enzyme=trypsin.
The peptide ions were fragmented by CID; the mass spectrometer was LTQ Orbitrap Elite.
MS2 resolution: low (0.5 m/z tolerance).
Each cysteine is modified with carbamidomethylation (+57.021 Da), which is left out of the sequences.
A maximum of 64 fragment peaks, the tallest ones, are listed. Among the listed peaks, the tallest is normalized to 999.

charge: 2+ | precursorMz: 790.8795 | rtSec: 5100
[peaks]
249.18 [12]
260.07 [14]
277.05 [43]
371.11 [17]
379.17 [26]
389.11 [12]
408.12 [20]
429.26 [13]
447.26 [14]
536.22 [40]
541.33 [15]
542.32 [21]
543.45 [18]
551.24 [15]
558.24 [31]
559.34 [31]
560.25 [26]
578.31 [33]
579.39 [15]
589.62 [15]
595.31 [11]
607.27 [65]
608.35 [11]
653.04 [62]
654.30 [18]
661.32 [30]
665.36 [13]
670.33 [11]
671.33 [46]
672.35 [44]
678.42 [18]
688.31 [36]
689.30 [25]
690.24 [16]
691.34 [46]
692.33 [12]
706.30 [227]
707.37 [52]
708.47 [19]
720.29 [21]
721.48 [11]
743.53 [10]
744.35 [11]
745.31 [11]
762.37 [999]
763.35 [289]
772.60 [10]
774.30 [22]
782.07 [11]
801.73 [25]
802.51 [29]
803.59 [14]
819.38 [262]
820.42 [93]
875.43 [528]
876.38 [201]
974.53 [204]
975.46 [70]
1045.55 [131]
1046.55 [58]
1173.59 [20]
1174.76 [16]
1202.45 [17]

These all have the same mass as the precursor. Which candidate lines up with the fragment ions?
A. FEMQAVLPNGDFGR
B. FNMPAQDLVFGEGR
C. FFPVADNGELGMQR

A, i.e. FEMQAVLPNGDFGR. Matched ions (b and y): 16 for A, 2 for B and 1 for C.

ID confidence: high
Fragment annotation: y_3 379.17; y_7 762.37; y_8 875.43; y_9 974.53; y_10 1045.55; y_11 1173.59; y_12²⁺ 653.04; b_2 277.05; b_4 536.22; b_5 607.27; b_6 706.30; b_7 819.38; y_11-H2O²⁺ 578.31; b_6-H2O 688.31; b_7-NH3 802.51; b_5 iso1 608.35; b_6 iso1 707.37; y_7 iso1 763.35; b_7-NH3 iso1 803.59; b_7 iso1 820.42; y_8 iso1 876.38; y_9 iso1 975.46; y_10 iso1 1046.55; y_11 iso1 1174.76